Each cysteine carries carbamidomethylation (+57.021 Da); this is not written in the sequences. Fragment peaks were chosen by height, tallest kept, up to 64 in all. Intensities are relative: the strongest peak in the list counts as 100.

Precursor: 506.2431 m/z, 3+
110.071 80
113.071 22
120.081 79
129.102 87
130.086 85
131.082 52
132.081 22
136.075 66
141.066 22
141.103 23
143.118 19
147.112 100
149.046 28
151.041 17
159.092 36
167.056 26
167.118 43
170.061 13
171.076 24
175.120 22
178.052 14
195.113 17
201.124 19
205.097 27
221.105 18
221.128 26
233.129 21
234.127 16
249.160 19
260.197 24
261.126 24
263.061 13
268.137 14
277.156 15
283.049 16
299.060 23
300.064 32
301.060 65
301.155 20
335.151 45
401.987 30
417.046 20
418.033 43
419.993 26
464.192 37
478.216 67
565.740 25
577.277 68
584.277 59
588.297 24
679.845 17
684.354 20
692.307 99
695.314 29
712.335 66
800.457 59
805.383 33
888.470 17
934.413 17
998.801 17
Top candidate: (ac)-QRQEQIDLECR [80%] or other [20%]
Precursor neutral mass: 1515.707 Da
Ion assignments:
110.071 80 unknown
113.071 22 unknown
120.081 79 unknown
129.102 87 unknown
130.086 85 unknown
131.082 52 unknown
132.081 22 unknown
136.075 66 unknown
141.066 22 unknown
141.103 23 unknown
143.118 19 unknown
147.112 100 unknown
149.046 28 unknown
151.041 17 unknown
159.092 36 unknown
167.056 26 unknown
167.118 43 unknown
170.061 13 unknown
171.076 24 b1
175.120 22 y1
178.052 14 unknown
195.113 17 unknown
201.124 19 unknown
205.097 27 unknown
221.105 18 unknown
221.128 26 unknown
233.129 21 unknown
234.127 16 unknown
249.160 19 unknown
260.197 24 unknown
261.126 24 unknown
263.061 13 unknown
268.137 14 unknown
277.156 15 unknown
283.049 16 unknown
299.060 23 unknown
300.064 32 unknown
301.060 65 unknown
301.155 20 unknown
335.151 45 y2
401.987 30 unknown
417.046 20 unknown
418.033 43 unknown
419.993 26 unknown
464.192 37 y3
478.216 67 unknown
565.740 25 unknown
577.277 68 y4
584.277 59 b4
588.297 24 unknown
679.845 17 unknown
684.354 20 unknown
692.307 99 y5
695.314 29 b5-NH3
712.335 66 b5
800.457 59 unknown
805.383 33 y6
888.470 17 unknown
934.413 17 unknown
998.801 17 unknown

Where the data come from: The peptides result from digestion with trypsin. The spectra were recorded with HCD fragmentation.